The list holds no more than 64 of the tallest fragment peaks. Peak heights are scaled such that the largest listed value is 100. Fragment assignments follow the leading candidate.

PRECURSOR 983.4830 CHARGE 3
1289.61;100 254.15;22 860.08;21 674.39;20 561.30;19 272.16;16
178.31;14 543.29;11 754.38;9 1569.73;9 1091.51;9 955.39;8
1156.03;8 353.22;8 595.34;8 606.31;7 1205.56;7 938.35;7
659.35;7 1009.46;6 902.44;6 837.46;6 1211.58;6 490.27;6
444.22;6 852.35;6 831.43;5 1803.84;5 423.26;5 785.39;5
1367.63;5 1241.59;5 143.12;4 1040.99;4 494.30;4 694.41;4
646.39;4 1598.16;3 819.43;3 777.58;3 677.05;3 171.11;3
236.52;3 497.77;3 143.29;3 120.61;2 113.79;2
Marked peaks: y6 at 659.35, y8 at 831.43, y12(2+) at 606.31, y16 at 1569.73, y16(2+) at 785.39, y18 at 1803.84, y18(2+) at 902.44, y20(2+) at 1040.99, y21(2+) at 1091.51, y22(2+) at 1156.03, y23(2+) at 1205.56, y25(2+) at 1289.61, b2 at 171.11, b3 at 272.16, b3-H2O at 254.15, b4-H2O at 353.22, a2 at 143.12
Putative peptide: GITVPAVETYNPHPSSSPPADTAPASTQR - 90%
Precursor error: -1.4 ppm
Bond coverage: 12 of 28
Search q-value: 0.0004
Source protein: E3 ubiquitin-protein ligase (FGENESH: predicted gene_6.311, A0A0K3CEZ9)
Protein positions: 362-390
Taxon: Rhodotorula toruloides
Neutral mass: 2947.427 Da
Residues whose order the peaks leave open: G1-I2, P5-A6, Y10-N11, P12-H13, P14-S17, P18-D21, T22-A23, P24-R29

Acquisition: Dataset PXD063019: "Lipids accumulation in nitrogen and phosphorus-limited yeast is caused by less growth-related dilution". Species listed for the study: Yarrowia lipolytica and Rhodotorula toruloides. Conditions of this sample: strain: IFO0880; material: cells; method: label-free data-dependent acquisition, Orbitrap Fusion Lumos. The peptides come from proteins digested with trypsin. Peptides were fragmented with HCD.